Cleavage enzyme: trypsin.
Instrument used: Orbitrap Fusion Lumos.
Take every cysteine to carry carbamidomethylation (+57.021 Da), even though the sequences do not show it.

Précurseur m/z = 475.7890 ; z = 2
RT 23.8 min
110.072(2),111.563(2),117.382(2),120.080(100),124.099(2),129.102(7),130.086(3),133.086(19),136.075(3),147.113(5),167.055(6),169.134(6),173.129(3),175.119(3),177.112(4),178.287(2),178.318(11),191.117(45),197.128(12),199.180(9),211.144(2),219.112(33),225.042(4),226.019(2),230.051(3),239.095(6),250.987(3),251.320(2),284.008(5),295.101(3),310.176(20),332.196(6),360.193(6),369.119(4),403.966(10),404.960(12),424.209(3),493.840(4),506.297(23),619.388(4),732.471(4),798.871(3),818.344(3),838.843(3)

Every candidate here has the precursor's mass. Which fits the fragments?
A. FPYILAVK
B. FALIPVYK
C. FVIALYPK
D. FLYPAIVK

Choice B, FALIPVYK. The counts of b and y ions that match are 1 for A, 7 for B, 1 for C and 1 for D.

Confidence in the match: good, 95%
Annotated peaks:
- F immonium, 120.080
- y1-H2O, 129.102
- y1-NH3, 130.086
- Y immonium, 136.075
- y1, 147.113
- PV-CO internal, 169.134
- a2, 191.117
- PV internal, 197.128
- IP internal, 211.144
- b2, 219.112
- y2, 310.176
- b3, 332.196
- PVY internal, 360.193
- y4, 506.297
- y5, 619.388
- y6, 732.471